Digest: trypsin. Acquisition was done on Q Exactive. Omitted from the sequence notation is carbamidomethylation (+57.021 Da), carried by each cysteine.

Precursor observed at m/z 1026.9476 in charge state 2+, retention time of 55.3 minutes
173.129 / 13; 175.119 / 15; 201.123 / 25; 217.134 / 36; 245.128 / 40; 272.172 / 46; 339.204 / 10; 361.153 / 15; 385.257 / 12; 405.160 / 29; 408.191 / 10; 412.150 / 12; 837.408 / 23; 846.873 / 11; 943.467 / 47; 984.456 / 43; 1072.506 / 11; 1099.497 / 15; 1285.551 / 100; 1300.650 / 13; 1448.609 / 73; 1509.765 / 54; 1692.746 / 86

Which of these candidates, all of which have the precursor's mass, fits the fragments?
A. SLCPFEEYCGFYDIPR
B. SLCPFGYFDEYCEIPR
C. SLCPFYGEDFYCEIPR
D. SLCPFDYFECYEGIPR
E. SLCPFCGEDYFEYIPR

SLCPFYGEDFYCEIPR, choice C. Matched b and y ions: 8 for A, 9 for B, 12 for C, 8 for D and 8 for E.

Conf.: 0.99
Fragment assignments: 1285.55 (y10), 1692.75 (y13), 1448.61 (y11), 272.17 (y2), 984.46 (y7), 245.13 (int PF), 217.13 (int PF-CO), 405.16 (int CPF), 201.12 (b2), 837.41 (y6), 361.15 (b3), 175.12 (y1), 1099.50 (y8), 173.13 (a2), 385.26 (y3), 846.87 (y13^2+), 408.19 (int PFY)